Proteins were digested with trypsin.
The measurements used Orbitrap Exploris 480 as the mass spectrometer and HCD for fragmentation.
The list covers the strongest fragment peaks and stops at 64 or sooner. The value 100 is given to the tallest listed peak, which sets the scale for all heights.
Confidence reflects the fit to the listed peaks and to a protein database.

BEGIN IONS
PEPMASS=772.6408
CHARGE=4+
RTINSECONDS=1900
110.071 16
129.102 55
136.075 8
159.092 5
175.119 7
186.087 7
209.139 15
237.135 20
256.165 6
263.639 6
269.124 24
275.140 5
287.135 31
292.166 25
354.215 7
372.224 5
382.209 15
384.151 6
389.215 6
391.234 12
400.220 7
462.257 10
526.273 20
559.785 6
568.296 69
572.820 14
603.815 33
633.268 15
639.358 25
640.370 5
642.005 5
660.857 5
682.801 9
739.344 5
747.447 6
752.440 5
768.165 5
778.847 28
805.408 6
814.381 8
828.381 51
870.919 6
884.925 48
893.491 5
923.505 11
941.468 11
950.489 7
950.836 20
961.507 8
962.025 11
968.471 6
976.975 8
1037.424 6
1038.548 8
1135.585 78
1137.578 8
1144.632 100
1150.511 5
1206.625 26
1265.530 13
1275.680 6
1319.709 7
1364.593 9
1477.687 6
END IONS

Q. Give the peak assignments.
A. 175.119 y1 +R; 389.215 y3 +VD; 526.273 y4 +H; 263.639 y4++; 639.358 y5 +L; 752.440 y6 +I; 923.505 y8 +GN; 462.257 y8++; 1135.585 y10 +PD; 568.296 y10++; 1206.625 y11 +A; 603.815 y11++; 1319.709 y12 +I; 292.166 b2 +YK; 391.234 b3 +V; 805.408 b7; 778.847 b13++; 828.381 b14++ +V; 884.925 b15++ +L; 941.468 b16++ +I; 976.975 b17++ +A; 559.785 y10-NH3++; 275.140 b2-NH3; 968.471 b17-NH3++; 209.139 internal HV-CO; 237.135 internal HV; 384.151 internal PDGN; 110.071 H immonium; 136.075 Y immonium

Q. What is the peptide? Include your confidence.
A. YKVEVADSRDDYDVLIAPDGNILHVDR
Match probability: 0.99

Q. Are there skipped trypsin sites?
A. 2; cleavage was missed after K2 and R9.

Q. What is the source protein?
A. Uncharacterized protein (Amuc_1409, B2UKV9), residues 124 to 150.